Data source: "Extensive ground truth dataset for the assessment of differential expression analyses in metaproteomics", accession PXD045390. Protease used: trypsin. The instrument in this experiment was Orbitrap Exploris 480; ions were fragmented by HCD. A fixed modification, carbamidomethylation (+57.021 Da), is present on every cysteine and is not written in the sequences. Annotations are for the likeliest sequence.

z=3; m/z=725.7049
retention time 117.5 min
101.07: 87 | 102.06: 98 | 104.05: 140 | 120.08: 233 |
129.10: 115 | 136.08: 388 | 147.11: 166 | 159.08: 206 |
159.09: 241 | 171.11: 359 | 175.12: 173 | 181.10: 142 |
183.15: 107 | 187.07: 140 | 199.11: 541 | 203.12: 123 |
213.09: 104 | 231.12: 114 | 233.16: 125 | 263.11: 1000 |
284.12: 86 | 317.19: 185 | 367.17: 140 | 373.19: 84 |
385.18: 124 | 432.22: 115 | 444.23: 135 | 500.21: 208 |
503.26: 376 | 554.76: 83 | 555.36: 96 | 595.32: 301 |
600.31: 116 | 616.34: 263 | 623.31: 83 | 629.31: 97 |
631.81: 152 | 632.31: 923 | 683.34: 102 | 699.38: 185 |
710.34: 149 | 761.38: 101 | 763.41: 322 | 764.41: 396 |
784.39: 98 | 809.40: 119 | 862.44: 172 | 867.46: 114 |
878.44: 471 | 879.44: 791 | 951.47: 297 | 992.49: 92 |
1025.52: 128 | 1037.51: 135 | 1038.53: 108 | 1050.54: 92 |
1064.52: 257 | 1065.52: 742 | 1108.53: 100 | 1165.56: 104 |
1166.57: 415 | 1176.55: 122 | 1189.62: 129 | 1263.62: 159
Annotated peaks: {"immonium Q": 101.07, "immonium E": 102.06, "immonium M": 104.05, "y1-H2O": 129.10, "immonium Y": 136.08, "y1": 147.11, "b2": 171.11, "b6": 629.31, "y8": 862.44, "b10": 1037.51}
Shortlist:
#1 LGLETDPPDVLYTQGLANMK: very likely
Elemental formula: C96H155N23O32S; Calculated mass: 2174.0929 Da; Precursor error: -0.0 ppm; Intensity explained: 12%; Cleavages seen: 5 of 19; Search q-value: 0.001; Order taken from the database: L1-G2, L3-D6, P7-V10, L11-Y12, T13-M19
Apparently also in the isolation window: MVAAAPGLSAEQVAAVTADFEK, 3+, precursor 726.04. Ions: b2 231.12, b4 373.19, b5 444.23, y7 809.40, y9 951.47